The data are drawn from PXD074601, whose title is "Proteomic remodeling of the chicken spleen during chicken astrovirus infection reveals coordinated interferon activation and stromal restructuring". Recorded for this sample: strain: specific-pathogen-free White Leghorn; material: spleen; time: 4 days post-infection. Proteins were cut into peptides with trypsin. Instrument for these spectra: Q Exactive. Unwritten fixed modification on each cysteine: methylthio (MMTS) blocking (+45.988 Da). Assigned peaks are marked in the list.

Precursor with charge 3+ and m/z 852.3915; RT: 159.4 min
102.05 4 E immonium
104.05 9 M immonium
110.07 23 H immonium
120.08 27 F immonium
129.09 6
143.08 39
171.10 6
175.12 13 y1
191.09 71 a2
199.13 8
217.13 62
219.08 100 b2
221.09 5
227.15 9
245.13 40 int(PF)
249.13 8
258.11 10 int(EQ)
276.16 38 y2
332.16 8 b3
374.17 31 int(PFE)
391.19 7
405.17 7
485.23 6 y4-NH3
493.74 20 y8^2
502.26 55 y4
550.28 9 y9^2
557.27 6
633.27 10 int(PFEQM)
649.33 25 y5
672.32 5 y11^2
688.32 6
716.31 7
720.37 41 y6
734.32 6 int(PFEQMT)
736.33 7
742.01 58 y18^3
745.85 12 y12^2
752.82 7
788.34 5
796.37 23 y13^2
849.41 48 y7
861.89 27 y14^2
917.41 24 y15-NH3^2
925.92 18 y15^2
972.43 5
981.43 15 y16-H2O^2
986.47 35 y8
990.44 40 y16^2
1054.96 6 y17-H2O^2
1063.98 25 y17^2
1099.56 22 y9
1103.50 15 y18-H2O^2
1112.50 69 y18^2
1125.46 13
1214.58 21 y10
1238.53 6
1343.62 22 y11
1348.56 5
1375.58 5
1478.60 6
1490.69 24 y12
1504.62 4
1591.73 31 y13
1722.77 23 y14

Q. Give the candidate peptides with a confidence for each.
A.
1. SMIPFEQMTFEDLHEAFPETR: 99%